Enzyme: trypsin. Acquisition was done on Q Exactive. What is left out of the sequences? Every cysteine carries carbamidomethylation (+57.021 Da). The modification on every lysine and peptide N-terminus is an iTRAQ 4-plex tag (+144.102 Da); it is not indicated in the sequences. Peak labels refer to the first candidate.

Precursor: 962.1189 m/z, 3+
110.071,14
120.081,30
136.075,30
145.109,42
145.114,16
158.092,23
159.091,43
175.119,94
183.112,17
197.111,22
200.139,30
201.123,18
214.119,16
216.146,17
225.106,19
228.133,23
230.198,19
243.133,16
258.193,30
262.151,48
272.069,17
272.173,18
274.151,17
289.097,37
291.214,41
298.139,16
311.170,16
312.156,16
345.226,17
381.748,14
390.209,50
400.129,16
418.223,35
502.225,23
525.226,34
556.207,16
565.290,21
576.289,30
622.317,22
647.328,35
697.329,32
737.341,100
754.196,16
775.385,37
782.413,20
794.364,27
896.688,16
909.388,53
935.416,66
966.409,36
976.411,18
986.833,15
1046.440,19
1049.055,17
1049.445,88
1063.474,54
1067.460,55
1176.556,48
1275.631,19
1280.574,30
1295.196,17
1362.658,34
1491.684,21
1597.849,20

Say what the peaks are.
175.119 [y(1) +R]; 262.151 [y(2) +S]; 390.209 [y(3) +Q]; 576.289 [y(4) +W]; 647.328 [y(5) +A]; 775.385 [y(6) +Q]; 935.416 [y(7) +C]; 1063.474 [y(8) +Q]; 1176.556 [y(9) +L]; 1275.631 [y(10) +V]; 1362.658 [y(11) +S]; 258.193 [b(1) +I]; 418.223 [b(2) +C]; 565.290 [b(3) +F]; 622.317 [b(4) +G]; 737.341 [b(5) +D]; 794.364 [b(6) +G]; 909.388 [b(7) +D]; 966.409 [b(8) +G]; 1067.460 [b(9) +T]; 1280.574 [b(11) +VN]; 158.092 [y(1)-NH3]; 1046.440 [y(8)-NH3]; 1049.445 [b(9)-H2O]; 230.198 [a(1)]; 183.112 [internal TV-H2O]; 200.139 [internal NL-CO]; 201.123 [internal TV]; 214.119 [internal VN]; 228.133 [internal NL]; 243.133 [internal LE]; 289.097 [internal QC]; 120.081 [imm. F]; 159.091 [imm. W]; 145.109 [whole tag]

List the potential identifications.
ICFGDGDGTVNLESVLQCQAWQSR
ID confidence: confident

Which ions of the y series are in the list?
y1, y2, y3, y4, y5, y6, y7, y8, y9, y10 and y11.

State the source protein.
Lysosomal phospholipase A and acyltransferase (Pla2g15, Q8VEB4), residues 354 to 377.

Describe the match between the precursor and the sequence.
A theoretical m/z of 962.1207 puts the error at -1.8 ppm.